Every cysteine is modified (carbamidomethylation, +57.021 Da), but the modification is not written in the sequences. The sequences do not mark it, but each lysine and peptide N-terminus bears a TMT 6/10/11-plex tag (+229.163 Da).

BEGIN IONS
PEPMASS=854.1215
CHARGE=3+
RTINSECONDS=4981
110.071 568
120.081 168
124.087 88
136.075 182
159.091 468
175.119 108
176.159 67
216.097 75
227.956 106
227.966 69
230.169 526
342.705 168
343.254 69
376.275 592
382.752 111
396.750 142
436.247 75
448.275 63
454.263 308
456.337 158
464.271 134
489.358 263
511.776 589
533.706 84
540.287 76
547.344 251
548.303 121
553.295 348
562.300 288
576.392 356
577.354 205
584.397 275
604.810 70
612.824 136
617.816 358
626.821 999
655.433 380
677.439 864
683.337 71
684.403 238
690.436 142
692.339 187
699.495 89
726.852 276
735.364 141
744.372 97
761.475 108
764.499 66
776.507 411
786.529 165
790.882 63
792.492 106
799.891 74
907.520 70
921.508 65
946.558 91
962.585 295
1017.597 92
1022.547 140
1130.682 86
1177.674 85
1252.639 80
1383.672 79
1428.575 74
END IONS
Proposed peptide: LLQAHDDTEMSQWVTSLK
Confidence: confident, 99%
Modifications: only the fixed ones
Monoisotopic mass: 2559.3409 Da
Cleavages seen: 16 of 17
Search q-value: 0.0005
Cleavage: one end was not made by the enzyme
Order not fixed by the main ion series: S11-Q12
Annotated peaks:
376.275,y(1)
489.358,y(2)
576.392,y(3)
677.439,y(4)
776.507,y(5)
962.585,y(6)
1177.674,y(8)
343.254,b(1)
456.337,b(2)
584.397,b(3)
655.433,b(4)
792.492,b(5)
396.750,b(5) 2+
907.520,b(6)
454.263,b(6) 2+
1022.547,b(7)
511.776,b(7) 2+
562.300,b(8) 2+
1252.639,b(9)
626.821,b(9) 2+
1383.672,b(10)
692.339,b(10) 2+
799.891,b(12) 2+
553.295,b(8)-H2O 2+
617.816,b(9)-H2O 2+
683.337,b(10)-H2O 2+
726.852,b(11)-H2O 2+
790.882,b(12)-H2O 2+
764.499,a(5)
216.097,int. SQ
110.071,imm H
159.091,imm W
230.169,intact tag

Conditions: Sample organism: Drosophila melanogaster. Sample conditions: material: embryos; time: 18-24 h after egg laying; extract: anti-HA immunoprecipitation; mixed conditions: BRWD3-HA IP and Oregon-R control IP, 3 replicates each. enzyme=trypsin. Precursors were fragmented using HCD; instrument: Orbitrap Fusion.